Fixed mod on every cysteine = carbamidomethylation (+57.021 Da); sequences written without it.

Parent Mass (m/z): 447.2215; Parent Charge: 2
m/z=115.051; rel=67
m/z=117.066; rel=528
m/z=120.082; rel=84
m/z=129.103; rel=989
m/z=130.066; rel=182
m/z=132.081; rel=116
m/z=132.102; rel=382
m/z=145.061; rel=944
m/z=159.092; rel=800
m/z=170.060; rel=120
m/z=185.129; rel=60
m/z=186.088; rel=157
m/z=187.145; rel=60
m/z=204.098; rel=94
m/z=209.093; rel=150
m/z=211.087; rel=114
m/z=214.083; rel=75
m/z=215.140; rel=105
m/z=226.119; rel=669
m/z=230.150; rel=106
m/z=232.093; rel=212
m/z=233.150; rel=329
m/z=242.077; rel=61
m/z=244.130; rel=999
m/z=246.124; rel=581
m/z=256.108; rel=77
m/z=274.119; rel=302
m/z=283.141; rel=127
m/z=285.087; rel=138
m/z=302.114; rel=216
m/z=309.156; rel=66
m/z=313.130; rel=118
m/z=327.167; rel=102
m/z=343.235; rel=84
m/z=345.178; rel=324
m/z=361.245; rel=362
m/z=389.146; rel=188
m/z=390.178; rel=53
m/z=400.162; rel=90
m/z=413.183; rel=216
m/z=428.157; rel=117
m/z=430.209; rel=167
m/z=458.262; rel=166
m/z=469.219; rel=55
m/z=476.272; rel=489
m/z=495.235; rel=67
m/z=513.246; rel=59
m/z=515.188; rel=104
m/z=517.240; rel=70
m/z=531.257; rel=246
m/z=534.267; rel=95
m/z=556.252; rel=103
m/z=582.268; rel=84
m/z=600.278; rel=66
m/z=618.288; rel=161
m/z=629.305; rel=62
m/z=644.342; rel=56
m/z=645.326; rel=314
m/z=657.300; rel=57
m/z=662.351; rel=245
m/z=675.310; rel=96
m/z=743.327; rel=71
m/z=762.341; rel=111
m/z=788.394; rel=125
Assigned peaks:
y1	132.10
y2	233.15
y3	361.25
y4	476.27
y5	662.35
b2	145.06
b3	232.09
b7	762.34
y2-H2O	215.14
y3-H2O	343.24
y4-H2O	458.26
y5-H2O	644.34
y5-NH3	645.33
y7-H2O	788.39
b3-H2O	214.08
b4-H2O	400.16
b5-H2O	515.19
a2	117.07
a3	204.10
internal-KT	230.15
internal-DK	244.13
internal-SW-CO	246.12
internal-SW-H2O	256.11
internal-SW	274.12
internal-WD	302.11
internal-DKT-H2O	327.17
internal-DKT	345.18
internal-SWD	389.15
internal-WDK	430.21
internal-SWDK	517.24
internal-WDKT	531.26
Imm-W	159.09
Peptide call: SGSWDKTL (prob. 99%)
Calculated monoisotopic mass: 892.4290 Da
Error: -0.7 ppm
Protein match: Small ribosomal subunit protein RACK1 (rack-1, Q21215)
Residues: 86-93
Observed mass: 892.428 Da
Stretches of unproven order: S1-G2

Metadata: Species sampled: Caenorhabditis elegans. Conditions of this sample: strain: syp-4::ha(ie29); gfp::cosa-1(meIs8); genotype: HA-tagged SYP-4, GFP-tagged COSA-1; material: meiotic nuclei from germline; time: young adult (48 hours after L1); medium: peptone-enriched nematode growth medium with E. coli OP50; treatment: bait: anti-HA antibody (SYP-4::HA); extract: anti-HA immunoprecipitation, in-gel digestion. Cleaved with chymotrypsin.